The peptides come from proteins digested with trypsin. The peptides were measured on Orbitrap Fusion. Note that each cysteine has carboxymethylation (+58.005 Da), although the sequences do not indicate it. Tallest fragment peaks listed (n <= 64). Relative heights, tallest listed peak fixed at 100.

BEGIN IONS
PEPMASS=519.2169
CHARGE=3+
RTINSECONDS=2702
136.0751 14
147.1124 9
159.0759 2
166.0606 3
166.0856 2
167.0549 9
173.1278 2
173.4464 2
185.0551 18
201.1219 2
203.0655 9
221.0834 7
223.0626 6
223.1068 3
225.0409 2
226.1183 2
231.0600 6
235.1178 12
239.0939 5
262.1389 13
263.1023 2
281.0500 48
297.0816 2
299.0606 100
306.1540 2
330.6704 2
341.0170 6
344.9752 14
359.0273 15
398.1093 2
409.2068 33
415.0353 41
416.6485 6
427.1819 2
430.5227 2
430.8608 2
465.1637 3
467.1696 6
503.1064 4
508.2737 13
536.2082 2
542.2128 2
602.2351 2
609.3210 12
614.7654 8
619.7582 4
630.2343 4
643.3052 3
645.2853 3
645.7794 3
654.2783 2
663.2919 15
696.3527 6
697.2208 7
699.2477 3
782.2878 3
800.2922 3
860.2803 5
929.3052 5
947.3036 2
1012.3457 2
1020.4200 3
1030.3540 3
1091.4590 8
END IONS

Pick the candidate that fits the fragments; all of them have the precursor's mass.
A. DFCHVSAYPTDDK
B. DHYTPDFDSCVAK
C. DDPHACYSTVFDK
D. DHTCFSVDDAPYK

Best fit: C

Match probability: 99%
Ion assignments:
y1	147.11
y2	262.14
y3	409.21
y4	508.27
y5	609.32
y6	696.35
y8	1020.42
y9	1091.46
y10²⁺	614.77
y11²⁺	663.29
b2	231.06
b4	465.16
b5	536.21
b6	697.22
b7	860.28
b8	947.30
y11-H2O²⁺	654.28
b8-H2O	929.31
b9-H2O	1030.35
a2	203.07
PHA internal	306.15
PHAC internal	467.17
PHACY internal	630.23
imm(Y)	136.08